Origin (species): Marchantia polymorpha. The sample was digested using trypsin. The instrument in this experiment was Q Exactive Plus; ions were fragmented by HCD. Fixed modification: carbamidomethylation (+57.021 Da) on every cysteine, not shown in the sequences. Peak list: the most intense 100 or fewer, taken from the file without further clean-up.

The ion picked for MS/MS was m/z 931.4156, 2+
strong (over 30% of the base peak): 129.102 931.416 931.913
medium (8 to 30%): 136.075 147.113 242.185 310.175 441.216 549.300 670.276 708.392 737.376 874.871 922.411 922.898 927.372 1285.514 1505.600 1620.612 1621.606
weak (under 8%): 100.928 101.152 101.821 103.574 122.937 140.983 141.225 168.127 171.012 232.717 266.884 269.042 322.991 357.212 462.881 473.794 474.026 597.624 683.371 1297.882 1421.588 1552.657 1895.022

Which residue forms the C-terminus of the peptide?
Lysine [K].

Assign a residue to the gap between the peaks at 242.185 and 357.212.
Between the peaks lies a gap of 115.027, matching aspartate (D), for which the residue mass is 115.027.

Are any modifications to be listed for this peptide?
The answer is no.

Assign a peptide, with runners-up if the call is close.
#1 LKDGYTQEQENDMYK - 0.99

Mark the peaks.
931.416 (p++), 129.102 (y1-H2O), 931.913 (p++ iso1), 1285.514 (y10), 874.871 (y14++), 1505.600 (y12), 242.185 (b2), 922.898 (p-NH3++), 147.113 (y1), 441.216 (y3), 922.411 (p-H2O++), 670.276 (y5), 927.372 (y7), 310.175 (y2), 136.075 (Imm-Y), 357.212 (b3), 1552.657 (b13)

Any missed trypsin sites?
Cleavage was missed after K2, for a total of 1.

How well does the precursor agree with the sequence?
m/z calculated: 931.4173. Resulting error: -1.8 ppm.

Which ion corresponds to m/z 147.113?
m/z 147.113 is identified as y1, representing the last residue (K), charge 1+.